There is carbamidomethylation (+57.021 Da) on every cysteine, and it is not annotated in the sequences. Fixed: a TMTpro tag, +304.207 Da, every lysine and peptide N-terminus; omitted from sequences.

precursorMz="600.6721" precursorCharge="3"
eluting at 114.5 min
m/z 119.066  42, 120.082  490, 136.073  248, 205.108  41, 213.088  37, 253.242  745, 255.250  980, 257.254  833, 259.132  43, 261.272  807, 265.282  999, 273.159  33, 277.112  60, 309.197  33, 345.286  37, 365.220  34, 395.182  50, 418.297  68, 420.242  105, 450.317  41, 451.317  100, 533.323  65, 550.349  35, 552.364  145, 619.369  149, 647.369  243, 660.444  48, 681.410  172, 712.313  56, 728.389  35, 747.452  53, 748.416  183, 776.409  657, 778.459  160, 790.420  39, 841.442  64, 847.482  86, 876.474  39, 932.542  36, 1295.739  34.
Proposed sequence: DLNEVFPETK (prob. 0.99)
Mods: only the fixed ones | Elemental formula: C69[13C]14H132N14[15N]4O25 | Precursor error: -1.0 ppm | Explained intensity: 30% | Backbone bonds with an ion: 8 of 9 | Measured neutral mass: 1798.994 Da | Specificity: one end was not made by the enzyme | Residues the ladder does not order: V5-F6
Assigned peaks: y1 +K = 451.32, y2 +T = 552.36, y3 +E = 681.41, y4 +P = 778.46, b1 +D = 420.24, b2 +L = 533.32, b3 +N = 647.37, b4 +E = 776.41, a3 = 619.37, a4 = 748.42, immonium F = 120.08

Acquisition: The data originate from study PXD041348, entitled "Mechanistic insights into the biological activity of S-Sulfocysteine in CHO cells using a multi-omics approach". Source organism: Cricetulus griseus. Experimental condition: run type: fraction series; strain: CHO-K1 GS; material: cells; extract: tryptic peptides, high pH reversed-phase fraction; fraction: fraction 2. Proteolysis was carried out with trypsin. The mass spectrometer used for acquisition was timsTOF Pro.